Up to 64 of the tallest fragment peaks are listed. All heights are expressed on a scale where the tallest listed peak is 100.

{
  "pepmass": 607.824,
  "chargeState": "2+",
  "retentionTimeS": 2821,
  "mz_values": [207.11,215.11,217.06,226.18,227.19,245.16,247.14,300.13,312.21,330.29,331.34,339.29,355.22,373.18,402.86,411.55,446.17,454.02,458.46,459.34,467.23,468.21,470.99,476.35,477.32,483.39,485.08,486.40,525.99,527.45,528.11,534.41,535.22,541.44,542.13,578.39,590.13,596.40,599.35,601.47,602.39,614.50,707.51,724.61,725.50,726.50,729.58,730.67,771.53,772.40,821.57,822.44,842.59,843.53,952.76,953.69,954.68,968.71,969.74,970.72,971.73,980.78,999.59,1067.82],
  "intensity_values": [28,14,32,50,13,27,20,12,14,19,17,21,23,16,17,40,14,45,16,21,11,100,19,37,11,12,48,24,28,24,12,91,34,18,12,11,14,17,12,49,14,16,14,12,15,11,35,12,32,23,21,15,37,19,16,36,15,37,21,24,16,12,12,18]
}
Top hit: FPQLKPQEID, probability 99%
Modifications: none | Molecular formula: C56H87N13O17 | Observed mass: 1213.633 Da | Peptide ends: one end was not made by the enzyme | Order taken from the database: P6-E8, I9-D10
Peak identities:
245.16	b2
458.46	a4
485.08	b8 2+
486.40	b4
534.41	y9 2+
601.47	y5
602.39	y5 M+1
614.50	b5
729.58	y6
730.67	y6 M+1
821.57	b7-H2O
842.59	y7
843.53	y7 M+1
953.69	y8-NH3
954.68	y8-NH3 M+1
968.71	b8
969.74	b8 M+1
970.72	y8
971.73	y8 M+1
1067.82	y9

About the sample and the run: The biological material was derived from Arabidopsis thaliana. Proteins were proteolysed with trypsin. These are HCD spectra acquired on Orbitrap Fusion. Fragment m/z values are accurate only to about 0.5.